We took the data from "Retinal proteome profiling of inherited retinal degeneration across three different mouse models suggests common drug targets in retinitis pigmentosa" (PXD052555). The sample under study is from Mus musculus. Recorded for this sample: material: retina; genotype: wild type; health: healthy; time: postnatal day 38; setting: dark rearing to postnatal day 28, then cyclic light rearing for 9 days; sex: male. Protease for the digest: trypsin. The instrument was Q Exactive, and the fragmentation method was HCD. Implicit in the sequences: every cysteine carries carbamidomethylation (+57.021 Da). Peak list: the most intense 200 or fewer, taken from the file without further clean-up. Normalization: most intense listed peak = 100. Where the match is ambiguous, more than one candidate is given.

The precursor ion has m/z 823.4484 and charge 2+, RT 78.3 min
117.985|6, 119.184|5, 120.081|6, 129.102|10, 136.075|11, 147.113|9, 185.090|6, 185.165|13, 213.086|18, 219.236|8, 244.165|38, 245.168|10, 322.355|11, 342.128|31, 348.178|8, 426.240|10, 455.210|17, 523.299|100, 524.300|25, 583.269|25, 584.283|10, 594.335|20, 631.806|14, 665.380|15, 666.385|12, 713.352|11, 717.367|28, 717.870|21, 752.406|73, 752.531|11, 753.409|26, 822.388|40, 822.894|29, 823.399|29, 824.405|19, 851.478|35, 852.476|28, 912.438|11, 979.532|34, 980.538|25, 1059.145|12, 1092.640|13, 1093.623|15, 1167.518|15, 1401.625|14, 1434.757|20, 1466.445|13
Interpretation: VLPDELQVSAAPPGPR, 99%
Elemental formula: C73H120N20O23
Precursor error: -0.8 ppm
Matched intensity: 59%
Bond coverage: 8 of 15
Source protein: Immunoglobulin superfamily member 8 (Igsf8, Q8R366)
Protein's organism: Mus musculus
Fragment ions:
426.240 y4
523.299 y5
594.335 y6
665.380 y7
752.406 y8
851.478 y9
979.532 y10
717.367 y14++
185.165 a2
185.090 internal-PD-CO
213.086 internal-PD
342.128 internal-PDE
455.210 internal-LPDE
583.269 internal-PDELQ
524.300 y5 isotope
666.385 y7 isotope
717.870 y14++ isotope
753.409 y8 isotope
852.476 y9 isotope
980.538 y10 isotope